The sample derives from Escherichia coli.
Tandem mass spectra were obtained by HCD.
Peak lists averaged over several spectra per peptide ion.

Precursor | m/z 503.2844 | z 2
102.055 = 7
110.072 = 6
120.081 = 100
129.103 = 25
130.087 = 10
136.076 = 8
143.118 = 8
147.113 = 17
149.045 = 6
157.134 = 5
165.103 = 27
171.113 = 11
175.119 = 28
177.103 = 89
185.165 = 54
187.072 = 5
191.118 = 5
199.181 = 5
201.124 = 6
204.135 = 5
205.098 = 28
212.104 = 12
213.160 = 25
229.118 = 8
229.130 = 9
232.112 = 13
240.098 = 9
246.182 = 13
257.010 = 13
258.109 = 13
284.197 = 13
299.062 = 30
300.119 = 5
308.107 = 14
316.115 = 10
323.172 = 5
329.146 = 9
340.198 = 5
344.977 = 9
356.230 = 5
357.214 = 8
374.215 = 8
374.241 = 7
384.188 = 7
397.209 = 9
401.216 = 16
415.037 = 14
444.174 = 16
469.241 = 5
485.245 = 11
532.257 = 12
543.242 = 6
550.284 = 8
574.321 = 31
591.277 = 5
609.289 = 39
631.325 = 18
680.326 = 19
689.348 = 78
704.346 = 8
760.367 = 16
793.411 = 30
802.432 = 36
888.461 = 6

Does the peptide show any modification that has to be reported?
No modifications to list.

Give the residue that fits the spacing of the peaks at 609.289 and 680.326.
Gap of 71.037 observed, consistent with residue mass 71.037 for alanine (A).

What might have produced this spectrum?
IVIAPDSYK [confident, 99%]

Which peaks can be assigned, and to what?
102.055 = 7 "?"
110.072 = 6 "?"
120.081 = 100 "?"
129.103 = 25 "y1-H2O+"
130.087 = 10 "y1-NH3+"
136.076 = 8 "imm. Y"
143.118 = 8 "?"
147.113 = 17 "y1+"
149.045 = 6 "?"
157.134 = 5 "?"
165.103 = 27 "?"
171.113 = 11 "?"
175.119 = 28 "?"
177.103 = 89 "?"
185.165 = 54 "a2+"
187.072 = 5 "?"
191.118 = 5 "?"
199.181 = 5 "?"
201.124 = 6 "?"
204.135 = 5 "?"
205.098 = 28 "?"
212.104 = 12 "?"
213.160 = 25 "b2+"
229.118 = 8 "?"
229.130 = 9 "?"
232.112 = 13 "?"
240.098 = 9 "?"
246.182 = 13 "?"
257.010 = 13 "?"
258.109 = 13 "?"
284.197 = 13 "?"
299.062 = 30 "?"
300.119 = 5 "?"
308.107 = 14 "?"
316.115 = 10 "?"
323.172 = 5 "?"
329.146 = 9 "?"
340.198 = 5 "?"
344.977 = 9 "?"
356.230 = 5 "?"
357.214 = 8 "?"
374.215 = 8 "?"
374.241 = 7 "?"
384.188 = 7 "?"
397.209 = 9 "y3+"
401.216 = 16 "?"
415.037 = 14 "?"
444.174 = 16 "?"
469.241 = 5 "?"
485.245 = 11 "?"
532.257 = 12 "?"
543.242 = 6 "?"
550.284 = 8 "?"
574.321 = 31 "?"
591.277 = 5 "y5-H2O+"
609.289 = 39 "y5+"
631.325 = 18 "?"
680.326 = 19 "y6+"
689.348 = 78 "?"
704.346 = 8 "?"
760.367 = 16 "?"
793.411 = 30 "y7+"
802.432 = 36 "?"
888.461 = 6 "?"

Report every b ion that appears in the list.
b2.

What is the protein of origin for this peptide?
Glycerate 2-kinase (garK, P23524), residues 3 to 11.